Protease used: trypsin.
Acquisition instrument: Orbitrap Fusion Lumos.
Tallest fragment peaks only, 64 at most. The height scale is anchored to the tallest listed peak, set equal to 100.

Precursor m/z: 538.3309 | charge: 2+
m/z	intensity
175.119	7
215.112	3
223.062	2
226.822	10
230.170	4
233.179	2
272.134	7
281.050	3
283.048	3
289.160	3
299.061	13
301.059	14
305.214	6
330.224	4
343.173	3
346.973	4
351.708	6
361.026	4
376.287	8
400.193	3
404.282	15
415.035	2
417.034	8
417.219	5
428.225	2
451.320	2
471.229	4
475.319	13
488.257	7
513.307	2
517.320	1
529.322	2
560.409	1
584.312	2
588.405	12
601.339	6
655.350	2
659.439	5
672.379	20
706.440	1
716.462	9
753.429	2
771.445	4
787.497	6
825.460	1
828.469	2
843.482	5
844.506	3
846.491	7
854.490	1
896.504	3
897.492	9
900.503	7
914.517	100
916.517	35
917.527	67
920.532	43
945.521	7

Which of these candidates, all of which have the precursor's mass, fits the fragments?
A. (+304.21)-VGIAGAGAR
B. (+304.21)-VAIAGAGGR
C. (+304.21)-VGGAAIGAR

B

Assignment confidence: confident
Peak annotations: 672.38 -> y8+, 404.28 -> b1+, 475.32 -> b2+, 588.41 -> b3+, 716.46 -> b5+, 376.29 -> a1+, 488.26 -> y6+, 272.13 -> y3-NH3+, 175.12 -> y1+, 305.21 -> tag ion, 787.50 -> b6+, 601.34 -> y7+, 659.44 -> b4+, 417.22 -> y5+, 471.23 -> y6-NH3+, 343.17 -> y4-NH3+, 400.19 -> y5-NH3+, 215.11 -> y2-NH3+, 289.16 -> y3+, 529.32 -> prec-H2O++, 655.35 -> y8-NH3+, 584.31 -> y7-NH3+, 560.41 -> a3+